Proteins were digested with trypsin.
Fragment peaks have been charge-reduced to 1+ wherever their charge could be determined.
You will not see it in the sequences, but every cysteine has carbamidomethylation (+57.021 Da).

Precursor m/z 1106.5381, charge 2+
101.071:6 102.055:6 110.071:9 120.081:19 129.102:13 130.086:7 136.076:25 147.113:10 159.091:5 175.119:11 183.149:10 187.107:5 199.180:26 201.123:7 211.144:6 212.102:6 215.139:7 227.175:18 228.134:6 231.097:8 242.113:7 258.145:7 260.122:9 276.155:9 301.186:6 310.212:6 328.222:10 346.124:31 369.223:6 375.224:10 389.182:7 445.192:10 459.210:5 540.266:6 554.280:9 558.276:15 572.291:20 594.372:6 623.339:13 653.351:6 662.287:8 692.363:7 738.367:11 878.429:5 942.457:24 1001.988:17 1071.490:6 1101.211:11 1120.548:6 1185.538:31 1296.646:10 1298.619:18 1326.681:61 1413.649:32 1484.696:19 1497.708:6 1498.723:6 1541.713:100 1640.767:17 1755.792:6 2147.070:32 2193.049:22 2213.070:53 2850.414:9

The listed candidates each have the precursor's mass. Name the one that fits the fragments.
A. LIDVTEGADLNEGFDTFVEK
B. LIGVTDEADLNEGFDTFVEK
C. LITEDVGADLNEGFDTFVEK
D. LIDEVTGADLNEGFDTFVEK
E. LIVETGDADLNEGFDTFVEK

The answer is LITEDVGADLNEGFDTFVEK, option C.

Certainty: almost certain
Peak labels: y14 (1541.713) | y12 (1413.649) | y10 (1185.538) | int. TED (346.124) | a2 (199.180) | y8 (942.457) | b5 (572.291) | imm F (120.081) | y13 (1484.696) | b2 (227.175) | y11 (1298.619) | y15 (1640.767) | y5 (623.339) | y1-H2O (129.102) | y6 (738.367) | int. TEDV (445.192) | y1 (147.113) | y3 (375.224) | b3 (328.222) | b5-H2O (554.280) | y2 (276.155) | int. TE (231.097) | y1-NH3 (130.086) | int. IT (215.139) | y2-H2O (258.145) | b6-H2O (653.351) | y9 (1071.490) | imm E (102.055) | int. LN (228.134) | b3-H2O (310.212) | y16 (1755.792) | int. ITED (459.210)